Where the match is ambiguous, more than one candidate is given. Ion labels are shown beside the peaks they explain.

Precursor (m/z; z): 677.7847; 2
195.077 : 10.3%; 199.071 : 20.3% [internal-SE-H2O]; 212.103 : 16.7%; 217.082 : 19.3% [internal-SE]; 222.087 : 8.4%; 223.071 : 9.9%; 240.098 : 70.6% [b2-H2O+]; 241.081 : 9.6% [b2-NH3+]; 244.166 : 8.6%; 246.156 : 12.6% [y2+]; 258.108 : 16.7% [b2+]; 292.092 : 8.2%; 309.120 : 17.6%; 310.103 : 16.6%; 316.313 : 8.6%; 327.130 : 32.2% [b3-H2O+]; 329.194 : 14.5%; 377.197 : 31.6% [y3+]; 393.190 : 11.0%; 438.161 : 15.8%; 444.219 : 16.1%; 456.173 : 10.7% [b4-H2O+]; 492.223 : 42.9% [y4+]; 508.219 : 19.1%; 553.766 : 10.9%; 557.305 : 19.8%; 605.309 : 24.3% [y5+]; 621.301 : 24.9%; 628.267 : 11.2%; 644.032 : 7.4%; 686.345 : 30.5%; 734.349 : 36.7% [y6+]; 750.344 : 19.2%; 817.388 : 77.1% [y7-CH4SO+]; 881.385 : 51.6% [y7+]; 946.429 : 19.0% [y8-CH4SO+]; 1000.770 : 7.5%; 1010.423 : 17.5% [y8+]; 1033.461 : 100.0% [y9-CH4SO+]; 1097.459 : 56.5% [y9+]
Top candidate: EQSEM[+15.9949]EIDMAR
Confidence: fairly high
Alternative assignments: EQSEMEIDM[+15.9949]AR (very low)
PTMs: oxidation on M5 | Elemental formula: C52H87N15O23S2 | Monoisotopic mass: 1353.5541 Da | Bonds covered: 8 of 10 | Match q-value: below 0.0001 | Protein: LipD protein, putative (CT2049, Q8KAV2) | Residues: 365-375 | Taxon: Chlorobaculum tepidum | Residues whose order the peaks leave open: E1-Q2, A10-R11

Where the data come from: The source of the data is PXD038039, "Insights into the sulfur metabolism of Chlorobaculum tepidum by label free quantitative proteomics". The sample was prepared from Chlorobaculum tepidum TLS. Recorded for this sample: material: whole cell lysate; time: 40 hours post incubation. Cleaved with trypsin. Fragmentation | HCD.